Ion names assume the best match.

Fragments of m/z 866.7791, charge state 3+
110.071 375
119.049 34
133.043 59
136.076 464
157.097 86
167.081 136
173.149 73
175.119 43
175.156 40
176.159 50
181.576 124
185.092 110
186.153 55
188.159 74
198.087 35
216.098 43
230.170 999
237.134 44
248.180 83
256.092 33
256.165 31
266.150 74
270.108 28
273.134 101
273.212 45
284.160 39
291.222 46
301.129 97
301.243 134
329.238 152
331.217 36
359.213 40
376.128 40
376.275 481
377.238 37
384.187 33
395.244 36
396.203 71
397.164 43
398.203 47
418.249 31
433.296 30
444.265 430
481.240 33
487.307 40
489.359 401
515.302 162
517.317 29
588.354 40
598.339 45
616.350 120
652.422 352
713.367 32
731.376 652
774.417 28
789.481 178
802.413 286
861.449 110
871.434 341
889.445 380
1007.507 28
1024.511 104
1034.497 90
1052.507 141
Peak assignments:
| m/z | ion |
|---|---|
| 376.275 | y1 |
| 489.359 | y2 |
| 652.422 | y3 |
| 789.481 | y4 |
| 395.244 | y4(2+) |
| 329.238 | b1 |
| 444.265 | b2 |
| 515.302 | b3 |
| 616.350 | b4 |
| 731.376 | b5 |
| 802.413 | b6 |
| 889.445 | b7 |
| 1052.507 | b8 |
| 598.339 | b4-H2O |
| 713.367 | b5-H2O |
| 871.434 | b7-H2O |
| 1034.497 | b8-H2O |
| 301.243 | a1 |
| 487.307 | a3 |
| 588.354 | a4 |
| 774.417 | a6 |
| 861.449 | a7 |
| 1024.511 | a8 |
| 157.097 | int PS-CO |
| 167.081 | int PS-H2O |
| 185.092 | int PS |
| 198.087 | int NT-H2O |
| 216.098 | int NT |
| 237.134 | int VH |
| 266.150 | int PSV-H2O |
| 273.134 | int HY-CO |
| 284.160 | int PSV |
| 301.129 | int HY |
| 376.128 | int NTC(cam) |
| 397.164 | int C(cam)VH |
| 398.203 | int PSVN |
| 110.071 | immonium H |
| 133.043 | immonium C(cam) |
| 136.076 | immonium Y |
| 230.170 | cleaved tag |
Match: (tmt)-VDATDASYPSVNTC(cam)VHYLK(tmt)
Match confidence: almost certain
Modified residues: a TMT 6/10/11-plex tag on the N-terminus, carbamidomethylation on C14 and a TMT 6/10/11-plex tag on K19
Chemical formula: C109[13C]8H182N26[15N]2O36S
Theoretical neutral mass: 2597.3201 Da
Error: -1.8 ppm
Cleavages seen: 12 of 18
Protein's organism: Mus musculus
Precursor neutral mass: 2597.315 Da

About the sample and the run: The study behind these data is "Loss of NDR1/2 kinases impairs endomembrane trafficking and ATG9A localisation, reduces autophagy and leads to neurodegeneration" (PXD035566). The analysed material came from Mus musculus. Experimental condition: strain: C57BL/6J background; material: hippocampus; time: postnatal day 20; extract: total proteome (phospho-enrichment flow-through), high-pH reversed-phase fraction; tmt mix: 5 control and 5 Ndr1/2 double knockout hippocampi; fraction: high-pH fraction 4. Proteolytic enzyme: trypsin. Peptides were fragmented with HCD and the spectra were recorded on Orbitrap Eclipse.